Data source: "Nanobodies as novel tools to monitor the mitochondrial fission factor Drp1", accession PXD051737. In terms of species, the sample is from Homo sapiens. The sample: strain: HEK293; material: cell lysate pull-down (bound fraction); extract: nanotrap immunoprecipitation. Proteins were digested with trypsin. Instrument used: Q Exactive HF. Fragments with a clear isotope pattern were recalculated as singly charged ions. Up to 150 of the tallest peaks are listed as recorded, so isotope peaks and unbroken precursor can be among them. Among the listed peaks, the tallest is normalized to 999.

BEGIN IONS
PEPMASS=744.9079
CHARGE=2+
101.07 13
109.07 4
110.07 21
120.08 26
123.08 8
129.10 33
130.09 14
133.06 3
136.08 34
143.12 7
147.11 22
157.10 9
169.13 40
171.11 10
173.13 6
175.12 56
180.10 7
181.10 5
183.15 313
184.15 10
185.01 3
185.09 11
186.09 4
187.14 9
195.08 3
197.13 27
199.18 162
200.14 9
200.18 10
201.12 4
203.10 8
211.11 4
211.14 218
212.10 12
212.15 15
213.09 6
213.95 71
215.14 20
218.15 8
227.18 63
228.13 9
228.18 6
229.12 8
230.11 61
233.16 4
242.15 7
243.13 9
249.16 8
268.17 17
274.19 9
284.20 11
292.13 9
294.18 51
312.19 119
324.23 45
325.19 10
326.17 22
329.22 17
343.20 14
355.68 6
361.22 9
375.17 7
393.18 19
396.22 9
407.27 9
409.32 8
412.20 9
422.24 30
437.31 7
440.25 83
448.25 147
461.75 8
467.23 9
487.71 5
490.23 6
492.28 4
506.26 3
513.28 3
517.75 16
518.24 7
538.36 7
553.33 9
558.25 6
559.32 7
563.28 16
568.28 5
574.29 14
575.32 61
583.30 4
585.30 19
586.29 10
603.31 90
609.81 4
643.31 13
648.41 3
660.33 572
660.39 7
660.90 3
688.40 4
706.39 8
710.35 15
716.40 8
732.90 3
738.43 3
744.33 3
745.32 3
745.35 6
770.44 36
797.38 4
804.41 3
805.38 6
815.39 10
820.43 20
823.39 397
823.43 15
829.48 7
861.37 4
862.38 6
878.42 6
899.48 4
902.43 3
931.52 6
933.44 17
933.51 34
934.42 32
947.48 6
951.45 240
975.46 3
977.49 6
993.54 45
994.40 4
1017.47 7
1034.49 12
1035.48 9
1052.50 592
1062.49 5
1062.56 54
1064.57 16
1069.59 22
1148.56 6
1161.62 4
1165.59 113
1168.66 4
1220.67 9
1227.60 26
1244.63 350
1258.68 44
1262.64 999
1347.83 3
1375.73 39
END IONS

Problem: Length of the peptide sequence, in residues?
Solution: It has 13 residues.

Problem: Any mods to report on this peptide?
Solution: No, nothing to report.

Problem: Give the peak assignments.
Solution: 175.12: y(1) +R, 274.19: y(2) +V, 361.22: y(3) +S, 448.25: y(4) +S, 563.28: y(5) +D, 660.33: y(6) +P, 823.39: y(7) +Y, 412.20: y(7)++, 951.45: y(8) +Q, 1052.50: y(9) +T, 1165.59: y(10) +L, 583.30: y(10)++, 1262.64: y(11) +P, 1375.73: y(12) +L, 227.18: b(2) +LL, 324.23: b(3) +P, 437.31: b(4) +L, 538.36: b(5) +T, 829.48: b(7) +QY, 643.31: y(6)-NH3, 805.38: y(7)-H2O, 933.44: y(8)-H2O, 934.42: y(8)-NH3, 467.23: y(8)-H2O++, 1034.49: y(9)-H2O, 1035.48: y(9)-NH3, 517.75: y(9)-H2O++, 518.24: y(9)-NH3++, 1148.56: y(10)-NH3, 574.29: y(10)-H2O++, 1244.63: y(11)-H2O, 648.41: b(6)-H2O, 199.18: a(2), 409.32: a(4), 183.15: int LP-CO, 185.09: int PD-CO, 187.14: int LT-CO, 197.13: int LT-H2O, 211.14: int LP, 212.10: int TQ-H2O, 213.09: int PD, 215.14: int LT, 230.11: int TQ, 292.13: int QY, 294.18: int PLT-H2O, 312.19: int PLT, 325.19: int LTQ-H2O, 343.20: int LTQ, 375.17: int TQY-H2O, 393.18: int TQY, 440.25: int PLTQ, 490.23: int TQYP, 506.26: int LTQY, 603.31: int PLTQY, 101.07: imm Q, 136.08: imm Y, 184.15: int LP-CO isotope, 200.18: a(2) isotope, 212.15: int LP isotope, 228.18: b(2) isotope

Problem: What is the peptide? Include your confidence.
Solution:
1. LLPLTQYPDSSVR, probability 0.99

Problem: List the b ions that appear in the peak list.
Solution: b2, b3, b4, b5 and b7.

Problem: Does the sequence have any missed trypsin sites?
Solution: Count: 0.

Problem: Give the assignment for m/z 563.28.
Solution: At m/z 563.28 the ion is y(5), which denotes the last 5 residues (DSSVR), charge 1+.